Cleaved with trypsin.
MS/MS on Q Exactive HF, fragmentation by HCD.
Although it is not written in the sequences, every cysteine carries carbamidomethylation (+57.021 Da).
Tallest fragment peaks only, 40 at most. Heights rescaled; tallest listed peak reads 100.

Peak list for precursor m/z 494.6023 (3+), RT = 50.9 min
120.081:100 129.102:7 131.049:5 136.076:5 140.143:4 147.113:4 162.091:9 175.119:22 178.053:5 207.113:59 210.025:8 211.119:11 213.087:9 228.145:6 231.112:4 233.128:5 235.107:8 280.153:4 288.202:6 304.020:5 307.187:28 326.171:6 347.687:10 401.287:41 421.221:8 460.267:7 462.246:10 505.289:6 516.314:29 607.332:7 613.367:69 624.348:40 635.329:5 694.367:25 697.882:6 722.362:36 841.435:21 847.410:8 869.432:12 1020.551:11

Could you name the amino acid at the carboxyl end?
Residue: arginine (R).

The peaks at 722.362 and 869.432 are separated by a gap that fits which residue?
Taking the difference yields 147.070, in agreement with phenylalanine (F), residue mass 147.068.

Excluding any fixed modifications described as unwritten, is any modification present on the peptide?
Negative.

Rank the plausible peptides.
SFARPYFPDLLR [almost certain, 99%]

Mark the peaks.
y1 (175.119) | y2 (288.202) | y3 (401.287) | y4 (516.314) | y5 (613.367) | y5^2 (307.187) | y8 (1020.551) | y10^2 (624.348) | y11^2 (697.882) | b2 (235.107) | b4 (462.246) | b5^2 (280.153) | b6 (722.362) | b7 (869.432) | a2 (207.113) | a6 (694.367) | a7 (841.435) | int. PD (213.087) | int. AR (228.145) | int. PDL (326.171) | imm F (120.081) | imm Y (136.076)

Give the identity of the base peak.
Peak m/z 120.081 -> imm F: the immonium ion of phenylalanine.